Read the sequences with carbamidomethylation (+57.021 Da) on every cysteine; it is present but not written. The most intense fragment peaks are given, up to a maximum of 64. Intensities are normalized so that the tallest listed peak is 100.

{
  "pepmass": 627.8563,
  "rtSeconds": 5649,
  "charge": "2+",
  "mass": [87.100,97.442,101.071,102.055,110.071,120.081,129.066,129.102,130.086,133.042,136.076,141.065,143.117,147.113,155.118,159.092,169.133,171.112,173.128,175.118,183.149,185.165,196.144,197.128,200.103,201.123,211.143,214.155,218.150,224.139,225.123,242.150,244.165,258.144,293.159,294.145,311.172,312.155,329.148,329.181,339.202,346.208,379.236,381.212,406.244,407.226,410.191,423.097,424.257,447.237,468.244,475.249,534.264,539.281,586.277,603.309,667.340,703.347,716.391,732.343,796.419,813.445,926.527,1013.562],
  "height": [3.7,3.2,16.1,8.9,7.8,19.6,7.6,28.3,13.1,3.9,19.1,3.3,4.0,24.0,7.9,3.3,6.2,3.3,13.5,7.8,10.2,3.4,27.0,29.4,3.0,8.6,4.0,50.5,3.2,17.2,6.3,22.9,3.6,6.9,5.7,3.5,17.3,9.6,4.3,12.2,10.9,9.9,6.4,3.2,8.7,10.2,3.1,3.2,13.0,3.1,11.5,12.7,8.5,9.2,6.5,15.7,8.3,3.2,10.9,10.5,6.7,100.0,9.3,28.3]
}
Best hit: QLSLPLQEAQK, confident
Mods: none
Chemical formula: C55H95N15O18
Theoretical neutral mass: 1253.6980 Da
Mass error: +0.1 ppm
Backbone bonds with an ion: 8 of 10
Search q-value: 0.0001
Protein match: AP-2 complex subunit alpha-1 (Ap2a1, P17426)
Taxon: Mus musculus
Ion assignments: 101.071 [a1]; 102.055 [immonium E]; 129.102 [y1-H2O]; 130.086 [y1-NH3]; 147.113 [y1]; 173.128 [internal LS-CO]; 183.149 [internal LP-CO]; 200.103 [internal AQ]; 201.123 [internal LS]; 211.143 [internal LP]; 214.155 [a2]; 224.139 [b2-H2O]; 225.123 [b2-NH3]; 242.150 [b2]; 258.144 [y2-NH3]; 311.172 [b3-H2O]; 312.155 [b3-NH3]; 329.181 [b3]; 339.202 [internal PLQ]; 346.208 [y3]; 407.226 [y7^2+]; 424.257 [b4-H2O]; 468.244 [internal PLQE]; 475.249 [y4]; 539.281 [internal PLQEA]; 586.277 [y5-NH3]; 603.309 [y5]; 667.340 [internal PLQEAQ]; 716.391 [y6]; 796.419 [y7-NH3]; 813.445 [y7]; 926.527 [y8]; 1013.562 [y9]

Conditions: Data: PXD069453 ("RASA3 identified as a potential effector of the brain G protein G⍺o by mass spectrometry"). Species: Mus musculus. Sample details: material: whole brain lysate immunoprecipitate; treatment: anti-Gαo IP, GDP; dose: 100 µM nucleotide; extract: gel plug in-gel tryptic digest. The enzyme used for digestion was trypsin. MS used: Q Exactive Plus.